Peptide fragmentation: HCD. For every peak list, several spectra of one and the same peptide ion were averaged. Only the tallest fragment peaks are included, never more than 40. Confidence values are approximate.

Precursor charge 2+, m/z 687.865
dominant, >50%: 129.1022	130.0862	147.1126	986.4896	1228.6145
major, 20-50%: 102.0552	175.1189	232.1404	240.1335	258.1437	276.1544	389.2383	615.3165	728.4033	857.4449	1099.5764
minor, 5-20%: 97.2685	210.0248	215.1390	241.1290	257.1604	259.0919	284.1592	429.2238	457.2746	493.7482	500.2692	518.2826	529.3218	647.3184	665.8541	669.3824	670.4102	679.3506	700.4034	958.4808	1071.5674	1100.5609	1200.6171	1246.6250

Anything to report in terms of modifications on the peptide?
The answer is yes: deamidation on Q10.

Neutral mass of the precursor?
1373.715 Da, found by subtracting 1.00728 from the m/z and multiplying the difference by 2.

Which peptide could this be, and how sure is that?
TRTQQIEELQ(+0.98)K
Conf.: very high

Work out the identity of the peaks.
| m/z | ion |
|---|---|
| 147.1126 | y1 +K |
| 276.1544 | y2 +Q(+0.98) |
| 389.2383 | y3 +L |
| 518.2826 | y4 +E |
| 647.3184 | y5 +E |
| 615.3165 | b5 |
| 728.4033 | b6 +I |
| 857.4449 | b7 +E |
| 429.2238 | b7++ |
| 986.4896 | b8 +E |
| 493.7482 | b8++ |
| 1099.5764 | b9 +L |
| 1228.6145 | b10 +Q(+0.98) |
| 129.1022 | y1-H2O |
| 130.0862 | y1-NH3 |
| 258.1437 | y2-H2O |
| 500.2692 | y4-H2O |
| 241.1290 | b2-NH3 |
| 700.4034 | a6 |
| 958.4808 | a8 |
| 1071.5674 | a9 |
| 1200.6171 | a10 |
| 679.3506 | precursor-NH3++ |
| 259.0919 | int. EE |
| 102.0552 | imm(E) |

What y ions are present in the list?
y1, y2, y3, y4 and y5.

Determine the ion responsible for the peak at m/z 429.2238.
m/z 429.2238 is b7++: the first 7 residues (TRTQQIE), charge 2+.

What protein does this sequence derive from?
Isocitrate lyase (aceA, P0A9G6), residues 3 to 13.

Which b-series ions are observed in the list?
b5, b6, b7, b8, b9 and b10.